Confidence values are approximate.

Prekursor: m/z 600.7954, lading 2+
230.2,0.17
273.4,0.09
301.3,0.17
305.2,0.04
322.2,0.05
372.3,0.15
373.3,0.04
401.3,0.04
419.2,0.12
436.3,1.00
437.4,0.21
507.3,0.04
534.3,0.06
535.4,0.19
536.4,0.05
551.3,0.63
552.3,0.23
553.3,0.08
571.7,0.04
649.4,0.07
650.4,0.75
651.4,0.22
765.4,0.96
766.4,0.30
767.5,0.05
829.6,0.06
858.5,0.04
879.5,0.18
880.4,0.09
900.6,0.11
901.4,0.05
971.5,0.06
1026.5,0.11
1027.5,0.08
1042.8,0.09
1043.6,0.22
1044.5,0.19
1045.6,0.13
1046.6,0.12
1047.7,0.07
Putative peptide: (+229.16)-AAYDDNFR
Est. probability: 0.99
Lower-ranked matches: none in contention
Modified residues: a TMT 6/10/11-plex tag on the N-terminus | Theoretical neutral mass: 1199.5774 Da | Protein: Uncharacterized protein (PECAL_2P27130, A0A8J2SKW7) | Residues: 173-180 | Taxon: Pelagomonas calceolata | Measured neutral mass: 1199.576 Da
Assigned peaks: 273.4 is a1, 301.3 is b1, 305.2 is y2-17, 322.2 is y2, 372.3 is b2, 373.3 is b2+i, 419.2 is y3-17, 436.3 is y3, 437.4 is y3+i, 507.3 is a3, 534.3 is y4-17, 535.4 is b3, 536.4 is b3+i, 551.3 is y4, 552.3 is y4+i, 649.4 is y5-17, 650.4 is b4, 651.4 is b4+i, 765.4 is b5, 766.4 is b5+i, 879.5 is b6, 880.4 is b6+i, 1026.5 is b7, 1027.5 is b7+i

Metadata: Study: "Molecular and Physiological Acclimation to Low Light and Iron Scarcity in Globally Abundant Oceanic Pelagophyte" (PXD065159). Sample species: Pelagomonas calceolata. Conditions of this sample: strain: CCMP1756; material: cells; medium: Aquil synthetic seawater; mixed conditions: iron replete, deplete and resupply at high and low light, day and night, plus pooled reference; fraction: 10. The proteins were cleaved with trypsin. The spectra come from LTQ Orbitrap Velos, and fragmentation was by CID. Fragment m/z values are accurate only to about 0.5.